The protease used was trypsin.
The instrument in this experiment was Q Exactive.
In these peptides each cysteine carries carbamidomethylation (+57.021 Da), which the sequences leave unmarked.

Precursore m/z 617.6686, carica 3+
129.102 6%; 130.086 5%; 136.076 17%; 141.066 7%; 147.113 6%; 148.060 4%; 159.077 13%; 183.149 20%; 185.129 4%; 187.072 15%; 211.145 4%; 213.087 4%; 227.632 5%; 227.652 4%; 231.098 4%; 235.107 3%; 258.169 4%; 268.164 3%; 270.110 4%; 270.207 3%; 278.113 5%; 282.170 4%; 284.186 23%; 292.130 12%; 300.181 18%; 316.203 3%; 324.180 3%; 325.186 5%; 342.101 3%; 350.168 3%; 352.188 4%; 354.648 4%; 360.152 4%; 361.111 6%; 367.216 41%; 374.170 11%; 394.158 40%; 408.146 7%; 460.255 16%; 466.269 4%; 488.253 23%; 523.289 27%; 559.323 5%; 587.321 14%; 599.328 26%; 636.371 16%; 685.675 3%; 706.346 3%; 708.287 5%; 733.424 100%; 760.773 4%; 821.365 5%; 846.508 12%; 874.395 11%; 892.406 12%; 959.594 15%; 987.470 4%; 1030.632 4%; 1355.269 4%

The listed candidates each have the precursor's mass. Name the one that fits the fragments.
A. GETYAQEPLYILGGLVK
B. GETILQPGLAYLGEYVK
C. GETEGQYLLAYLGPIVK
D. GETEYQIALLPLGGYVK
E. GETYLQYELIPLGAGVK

GETEYQIALLPLGGYVK (D). Matched ions (b and y): 2 for A, 2 for B, 2 for C, 13 for D and 2 for E.

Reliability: high
Ion assignments:
- y1+, 147.11
- y4+, 466.27
- y5+, 523.29
- y6+, 636.37
- y7+, 733.42
- y7++, 367.22
- y8+, 846.51
- y9+, 959.59
- y10+, 1030.63
- b2+, 187.07
- b6+, 708.29
- b7+, 821.37
- b8+, 892.41
- y1-H2O+, 129.10
- y1-NH3+, 130.09
- b3-H2O+, 270.11
- b8-H2O+, 874.40
- a2+, 159.08
- int(LP-CO), 183.15
- int(IA), 185.13
- int(LP), 211.15
- int(ET-H2O), 213.09
- int(ET), 231.10
- int(PLG), 268.16
- int(GGY), 278.11
- int(YQ), 292.13
- int(PLGG), 325.19
- int(PLGGY), 488.25
- int(PLGGYV), 587.32
- immonium Y, 136.08